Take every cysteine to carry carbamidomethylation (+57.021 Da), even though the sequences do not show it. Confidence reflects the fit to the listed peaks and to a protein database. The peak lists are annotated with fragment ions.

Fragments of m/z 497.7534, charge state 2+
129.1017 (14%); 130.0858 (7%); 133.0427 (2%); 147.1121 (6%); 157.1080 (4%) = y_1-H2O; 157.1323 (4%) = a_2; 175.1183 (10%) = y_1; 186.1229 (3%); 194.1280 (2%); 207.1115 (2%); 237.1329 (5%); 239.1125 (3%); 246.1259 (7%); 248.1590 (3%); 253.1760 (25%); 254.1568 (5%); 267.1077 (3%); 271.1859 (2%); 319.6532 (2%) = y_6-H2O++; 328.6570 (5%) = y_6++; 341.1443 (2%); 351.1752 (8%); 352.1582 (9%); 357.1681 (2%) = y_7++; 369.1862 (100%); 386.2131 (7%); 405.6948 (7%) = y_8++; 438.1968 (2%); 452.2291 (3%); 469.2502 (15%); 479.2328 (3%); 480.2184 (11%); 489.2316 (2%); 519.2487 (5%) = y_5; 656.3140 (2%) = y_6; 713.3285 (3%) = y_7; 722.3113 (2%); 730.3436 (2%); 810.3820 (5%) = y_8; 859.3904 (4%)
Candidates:
#1 ALPGHSAADR | 90%
Elemental formula: C41H67N15O14; Backbone bonds with an ion: 5 of 9; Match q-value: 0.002; From protein: SH3 domain-containing protein 19 (Sh3d19, A0A571BEF4); Residues: 30-39; Organism: Mus musculus; Order not shown by the fragments: A1-L2, S6-D9

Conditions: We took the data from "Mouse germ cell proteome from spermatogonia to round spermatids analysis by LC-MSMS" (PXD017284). Source organism: Mus musculus. Experimental condition: material: male germ cells; fraction: fraction 1. Digestion: trypsin. Instrument = Q Exactive HF; fragmentation = HCD.